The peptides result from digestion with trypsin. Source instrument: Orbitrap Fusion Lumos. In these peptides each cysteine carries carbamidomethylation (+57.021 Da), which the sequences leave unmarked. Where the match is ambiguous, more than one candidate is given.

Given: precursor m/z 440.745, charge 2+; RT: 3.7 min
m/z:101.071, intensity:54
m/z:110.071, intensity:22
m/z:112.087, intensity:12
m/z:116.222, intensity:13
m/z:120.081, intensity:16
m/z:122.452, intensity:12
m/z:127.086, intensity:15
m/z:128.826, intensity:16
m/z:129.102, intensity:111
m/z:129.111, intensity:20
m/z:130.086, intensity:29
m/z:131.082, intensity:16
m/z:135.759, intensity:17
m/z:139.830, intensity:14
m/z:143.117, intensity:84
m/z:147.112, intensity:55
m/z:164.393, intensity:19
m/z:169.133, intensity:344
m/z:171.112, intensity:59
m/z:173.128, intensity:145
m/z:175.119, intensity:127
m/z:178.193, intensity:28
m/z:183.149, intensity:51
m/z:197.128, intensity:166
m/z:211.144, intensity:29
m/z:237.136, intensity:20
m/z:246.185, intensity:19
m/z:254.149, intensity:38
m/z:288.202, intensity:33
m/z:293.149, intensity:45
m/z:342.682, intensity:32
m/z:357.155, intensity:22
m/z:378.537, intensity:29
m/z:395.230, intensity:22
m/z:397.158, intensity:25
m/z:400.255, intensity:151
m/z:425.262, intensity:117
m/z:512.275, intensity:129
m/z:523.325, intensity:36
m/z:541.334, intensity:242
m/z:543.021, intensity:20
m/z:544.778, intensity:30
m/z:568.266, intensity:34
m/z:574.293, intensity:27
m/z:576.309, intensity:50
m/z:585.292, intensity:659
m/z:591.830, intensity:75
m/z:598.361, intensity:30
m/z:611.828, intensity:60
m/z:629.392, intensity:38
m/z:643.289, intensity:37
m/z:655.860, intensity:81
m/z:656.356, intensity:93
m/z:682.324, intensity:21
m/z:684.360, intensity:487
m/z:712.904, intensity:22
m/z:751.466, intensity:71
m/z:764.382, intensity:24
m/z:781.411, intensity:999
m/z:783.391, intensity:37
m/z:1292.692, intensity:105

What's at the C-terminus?
R, arginine.

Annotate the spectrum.
y(1) +R = 175.12; y(2) +L = 288.20; y(3) +H = 425.26; y(4) +C = 585.29; y(4)^2 = 293.15; y(5) +V = 684.36; y(5)^2 = 342.68; y(6) +P = 781.41; b(2) +VP = 197.13; y(4)-NH3 = 568.27; y(6)-NH3 = 764.38; a(2) = 169.13; internal-PVC = 357.16; imm H = 110.07; imm R-NH3 = 112.09

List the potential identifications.
* VPVCHLR (99%)

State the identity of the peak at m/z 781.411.
At m/z 781.411 the ion is y(6), which denotes the last 6 residues (PVCHLR), charge 1+.

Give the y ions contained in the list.
y1, y2, y3, y4, y5 and y6.

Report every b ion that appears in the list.
b2.